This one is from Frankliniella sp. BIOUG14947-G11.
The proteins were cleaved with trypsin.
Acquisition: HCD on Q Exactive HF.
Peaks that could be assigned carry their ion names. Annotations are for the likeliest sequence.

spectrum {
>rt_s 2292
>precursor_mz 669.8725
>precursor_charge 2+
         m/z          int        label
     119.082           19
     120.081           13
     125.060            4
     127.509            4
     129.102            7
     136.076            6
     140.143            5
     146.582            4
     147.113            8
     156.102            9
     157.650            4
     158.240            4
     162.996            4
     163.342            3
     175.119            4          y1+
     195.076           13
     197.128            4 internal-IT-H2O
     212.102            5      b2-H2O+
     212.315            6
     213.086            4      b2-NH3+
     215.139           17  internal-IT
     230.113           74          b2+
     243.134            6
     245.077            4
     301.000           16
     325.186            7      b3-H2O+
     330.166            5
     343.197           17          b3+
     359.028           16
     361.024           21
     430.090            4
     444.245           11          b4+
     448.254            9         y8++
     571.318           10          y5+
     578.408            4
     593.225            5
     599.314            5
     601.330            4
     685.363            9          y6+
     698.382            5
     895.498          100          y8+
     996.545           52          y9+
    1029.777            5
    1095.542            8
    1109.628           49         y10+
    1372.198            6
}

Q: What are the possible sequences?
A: TQITPINPEVAR
Estimated probability: 0.99

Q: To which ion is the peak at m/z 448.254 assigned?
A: m/z 448.254, ion y8++, the last 8 residues (PINPEVAR), charge 2+.